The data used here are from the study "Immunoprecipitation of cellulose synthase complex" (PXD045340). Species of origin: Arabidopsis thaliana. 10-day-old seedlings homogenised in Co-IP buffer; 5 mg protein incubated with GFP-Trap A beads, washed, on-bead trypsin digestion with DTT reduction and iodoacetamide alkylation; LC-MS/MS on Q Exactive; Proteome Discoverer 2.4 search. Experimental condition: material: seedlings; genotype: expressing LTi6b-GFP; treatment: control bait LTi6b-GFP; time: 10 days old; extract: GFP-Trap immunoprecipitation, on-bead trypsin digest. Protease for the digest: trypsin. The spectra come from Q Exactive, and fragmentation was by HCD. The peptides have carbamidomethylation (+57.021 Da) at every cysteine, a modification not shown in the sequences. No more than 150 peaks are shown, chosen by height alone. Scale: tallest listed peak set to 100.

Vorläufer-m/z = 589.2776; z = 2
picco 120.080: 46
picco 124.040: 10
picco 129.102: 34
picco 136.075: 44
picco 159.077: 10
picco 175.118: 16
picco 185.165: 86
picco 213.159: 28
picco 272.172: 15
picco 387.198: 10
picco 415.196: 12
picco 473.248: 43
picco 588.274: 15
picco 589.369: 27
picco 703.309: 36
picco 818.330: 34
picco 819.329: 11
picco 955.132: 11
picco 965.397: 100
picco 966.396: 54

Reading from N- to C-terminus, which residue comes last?
R, arginine.

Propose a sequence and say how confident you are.
VLFDDDSNPR
ID confidence: 99%
Close rivals: none in contention

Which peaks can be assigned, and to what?
120.080 → F immonium
175.118 → y1
185.165 → a2
213.159 → b2
272.172 → y2
473.248 → y4
703.309 → y6
818.330 → y7
819.329 → y7 M+1
965.397 → y8
966.396 → y8 M+1

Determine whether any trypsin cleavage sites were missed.
It has none.

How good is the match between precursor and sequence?
The calculated m/z comes out at 589.2778, for an error of -0.4 ppm.

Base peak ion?
Identity of m/z 965.397: y8 - the last 8 residues (FDDDSNPR), charge 1+.